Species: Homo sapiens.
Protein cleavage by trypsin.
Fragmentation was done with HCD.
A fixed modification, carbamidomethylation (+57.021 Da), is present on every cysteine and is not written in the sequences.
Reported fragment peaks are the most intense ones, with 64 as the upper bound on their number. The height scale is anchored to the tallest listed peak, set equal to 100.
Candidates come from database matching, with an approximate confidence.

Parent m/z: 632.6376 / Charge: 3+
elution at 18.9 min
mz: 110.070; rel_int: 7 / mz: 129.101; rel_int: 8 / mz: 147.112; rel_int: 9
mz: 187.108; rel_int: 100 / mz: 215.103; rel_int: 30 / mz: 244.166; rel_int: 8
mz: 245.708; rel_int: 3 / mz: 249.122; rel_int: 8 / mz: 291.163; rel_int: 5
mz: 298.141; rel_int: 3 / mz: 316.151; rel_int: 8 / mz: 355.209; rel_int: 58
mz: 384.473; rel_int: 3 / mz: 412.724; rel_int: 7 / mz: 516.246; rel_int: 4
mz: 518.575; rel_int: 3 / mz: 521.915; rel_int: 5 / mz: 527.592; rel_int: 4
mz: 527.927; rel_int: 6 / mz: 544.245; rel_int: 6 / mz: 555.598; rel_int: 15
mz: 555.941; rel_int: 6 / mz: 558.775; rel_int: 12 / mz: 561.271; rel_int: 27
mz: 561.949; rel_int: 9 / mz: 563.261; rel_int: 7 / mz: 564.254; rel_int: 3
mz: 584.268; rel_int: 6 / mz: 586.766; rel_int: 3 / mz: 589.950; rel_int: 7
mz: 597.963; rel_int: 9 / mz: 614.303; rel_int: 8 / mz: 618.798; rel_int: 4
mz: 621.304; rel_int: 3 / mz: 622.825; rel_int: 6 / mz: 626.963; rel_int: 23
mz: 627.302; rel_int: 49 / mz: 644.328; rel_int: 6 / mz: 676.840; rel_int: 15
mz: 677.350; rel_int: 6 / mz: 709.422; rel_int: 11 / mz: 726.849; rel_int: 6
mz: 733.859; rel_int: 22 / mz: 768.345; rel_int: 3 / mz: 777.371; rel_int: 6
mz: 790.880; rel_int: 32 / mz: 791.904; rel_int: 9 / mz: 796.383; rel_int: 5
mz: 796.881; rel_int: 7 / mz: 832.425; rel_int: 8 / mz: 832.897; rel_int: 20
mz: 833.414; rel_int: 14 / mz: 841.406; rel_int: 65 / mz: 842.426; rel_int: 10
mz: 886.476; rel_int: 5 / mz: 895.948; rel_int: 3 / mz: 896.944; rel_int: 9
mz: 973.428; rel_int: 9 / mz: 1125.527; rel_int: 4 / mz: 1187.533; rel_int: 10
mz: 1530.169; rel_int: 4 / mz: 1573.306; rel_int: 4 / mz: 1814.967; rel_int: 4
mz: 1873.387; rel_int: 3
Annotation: [(187.108, "a2"), (841.406, "y13(2+)"), (355.209, "y5(2+)"), (627.302, "y9(2+)"), (790.880, "y12(2+)"), (215.103, "b2"), (561.271, "y13(3+)"), (626.963, "prec-17(3+)"), (733.859, "y11(2+)"), (832.897, "y13-17(2+)"), (676.840, "y10(2+)"), (558.775, "y8(2+)"), (147.112, "y1"), (129.101, "y1-18"), (316.151, "b3"), (412.724, "y6(2+)"), (110.070, "imm. H"), (527.927, "y12(3+) iso1"), (527.592, "y12(3+)"), (618.798, "y9-17(2+)"), (298.141, "b3-18")]
Likeliest peptide: DVTNNVHYEN[Deamidated]YRSRK
Match confidence: confident
Close rivals: none
Modified residues: deamidation on N10; Formula: C80H122N26O28; Precursor error: -0.6 ppm; Explained intensity: 65%; Bonds covered: 9 of 14; Species: Homo sapiens; Precursor neutral mass: 1894.891 Da; Order not fixed by the main ion series: D1-V2, Y8-E9, Y11-R14